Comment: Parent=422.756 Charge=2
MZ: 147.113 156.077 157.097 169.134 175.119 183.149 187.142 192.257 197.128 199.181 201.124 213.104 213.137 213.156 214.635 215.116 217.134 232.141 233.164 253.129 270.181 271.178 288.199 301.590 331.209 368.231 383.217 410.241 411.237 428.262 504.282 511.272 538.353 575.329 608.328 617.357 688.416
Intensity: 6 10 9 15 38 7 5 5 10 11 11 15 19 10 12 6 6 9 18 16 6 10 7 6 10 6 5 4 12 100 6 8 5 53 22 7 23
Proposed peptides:
1) GVIFPVGR [0.99]
Modified residues: none; Elemental formula: C40H65N11O9; Monoisotopic mass: 843.4967 Da; Bonds covered: 6 of 7; Precursor neutral mass: 843.497 Da; Termini: one end was not made by the enzyme
Peaks accounted for:
- b2+, 157.10
- internal PV-CO, 169.13
- y1+, 175.12
- internal PV, 197.13
- y4++, 214.64
- y2-NH3+, 215.12
- y2+, 232.14
- b3+, 270.18
- y3+, 331.21
- y4-NH3+, 411.24
- y4+, 428.26
- y5+, 575.33
- y6+, 688.42

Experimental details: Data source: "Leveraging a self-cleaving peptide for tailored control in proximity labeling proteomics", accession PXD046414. Sample species: Homo sapiens. The sample: material: cells; extract: streptavidin pull-down of biotinylated proteins. Enzyme used for proteolysis: trypsin. Recorded on Q Exactive HF. Multiply charged fragments may be listed at their singly charged m/z, since the data were charge-deconvoluted.